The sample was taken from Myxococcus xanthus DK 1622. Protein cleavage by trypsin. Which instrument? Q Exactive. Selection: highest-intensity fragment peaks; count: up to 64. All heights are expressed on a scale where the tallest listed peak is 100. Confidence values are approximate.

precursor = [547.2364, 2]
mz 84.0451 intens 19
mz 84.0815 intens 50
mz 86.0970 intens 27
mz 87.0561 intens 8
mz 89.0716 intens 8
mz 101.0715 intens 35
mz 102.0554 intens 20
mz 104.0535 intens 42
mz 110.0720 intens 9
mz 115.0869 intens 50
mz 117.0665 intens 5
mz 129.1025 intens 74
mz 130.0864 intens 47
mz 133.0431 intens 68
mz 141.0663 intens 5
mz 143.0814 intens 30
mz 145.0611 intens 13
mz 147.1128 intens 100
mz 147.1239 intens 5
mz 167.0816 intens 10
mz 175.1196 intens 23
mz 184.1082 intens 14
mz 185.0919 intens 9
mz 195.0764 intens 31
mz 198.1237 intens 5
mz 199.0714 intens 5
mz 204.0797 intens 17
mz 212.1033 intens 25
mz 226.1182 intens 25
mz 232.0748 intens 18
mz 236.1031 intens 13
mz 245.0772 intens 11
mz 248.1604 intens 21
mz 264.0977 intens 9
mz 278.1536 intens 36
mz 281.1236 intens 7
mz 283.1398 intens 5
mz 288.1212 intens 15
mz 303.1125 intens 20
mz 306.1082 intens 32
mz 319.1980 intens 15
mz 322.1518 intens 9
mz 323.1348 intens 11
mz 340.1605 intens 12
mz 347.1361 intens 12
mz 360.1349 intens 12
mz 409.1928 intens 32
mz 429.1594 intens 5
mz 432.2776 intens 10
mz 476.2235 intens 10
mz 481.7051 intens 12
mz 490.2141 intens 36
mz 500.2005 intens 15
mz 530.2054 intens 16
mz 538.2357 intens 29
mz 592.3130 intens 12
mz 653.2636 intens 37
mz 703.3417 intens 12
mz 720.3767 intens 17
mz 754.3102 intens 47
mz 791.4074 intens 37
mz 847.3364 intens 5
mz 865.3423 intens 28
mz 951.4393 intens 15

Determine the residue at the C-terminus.
K = lysine.

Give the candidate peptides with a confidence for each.
NPQTN[Deamidated]EMMK (confidence 99%)

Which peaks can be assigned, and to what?
imm(E-H2O) (84.0451), imm(K-NH3) (84.0815), a1 (87.0561), imm(Q) (101.0715), imm(E) (102.0554), imm(M) (104.0535), y1-H2O (129.1025), y1-NH3 (130.0864), y1 (147.1128), a2 (184.1082), b2-NH3 (195.0764), b2 (212.1033), y2 (278.1536), b3-H2O (322.1518), b3-NH3 (323.1348), b3 (340.1605), y3 (409.1928), y8-NH3++ (481.7051), y8++ (490.2141), y4 (538.2357), y5 (653.2636), y6 (754.3102), y7-NH3 (865.3423)

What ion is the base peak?
The peak at m/z 147.1128 is y1: the last residue (K), charge 1+.

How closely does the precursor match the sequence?
By calculation the m/z is 547.2363, which means an error of +0.2 ppm.

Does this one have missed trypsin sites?
None.

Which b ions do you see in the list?
b2 and b3.